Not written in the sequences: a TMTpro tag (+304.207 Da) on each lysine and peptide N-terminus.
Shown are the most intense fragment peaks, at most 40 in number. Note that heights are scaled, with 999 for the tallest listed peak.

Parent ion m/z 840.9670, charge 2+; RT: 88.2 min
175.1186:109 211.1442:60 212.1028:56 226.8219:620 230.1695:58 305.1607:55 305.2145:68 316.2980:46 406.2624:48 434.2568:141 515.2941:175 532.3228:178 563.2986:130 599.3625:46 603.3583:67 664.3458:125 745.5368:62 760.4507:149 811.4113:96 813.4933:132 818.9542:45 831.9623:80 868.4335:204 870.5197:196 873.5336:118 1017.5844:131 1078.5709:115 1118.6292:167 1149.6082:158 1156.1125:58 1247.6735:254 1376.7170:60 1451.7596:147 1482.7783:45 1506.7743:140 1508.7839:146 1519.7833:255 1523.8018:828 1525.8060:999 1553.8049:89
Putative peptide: EETFGPLAPLFR (prob. 0.99)
Formula: C73[13C]7H122N16[15N]2O21; Monoisotopic mass: 1679.9207 Da; Precursor mass error: -0.8 ppm; Intensity explained: 39%; Bonds covered: 8 of 11; Order not shown by the fragments: P6-L7, P9-F11
Fragment annotation:
| m/z | ion |
|---|---|
| 175.12 | y1 |
| 305.16 | y2-NH3 |
| 305.21 | tag ion |
| 406.26 | a1 |
| 434.26 | b1 |
| 515.29 | y4-NH3 |
| 532.32 | y4 |
| 563.30 | b2 |
| 603.36 | y5 |
| 664.35 | b3 |
| 811.41 | b4 |
| 813.49 | y7 |
| 831.96 | parent-H2O(2+) |
| 868.43 | b5 |
| 870.52 | y8 |
| 1017.58 | y9 |
| 1078.57 | b7 |
| 1118.63 | y10 |
| 1149.61 | b8 |
| 1247.67 | y11 |

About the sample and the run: The protease used was trypsin. Measurements were performed with Orbitrap Fusion Lumos as the instrument.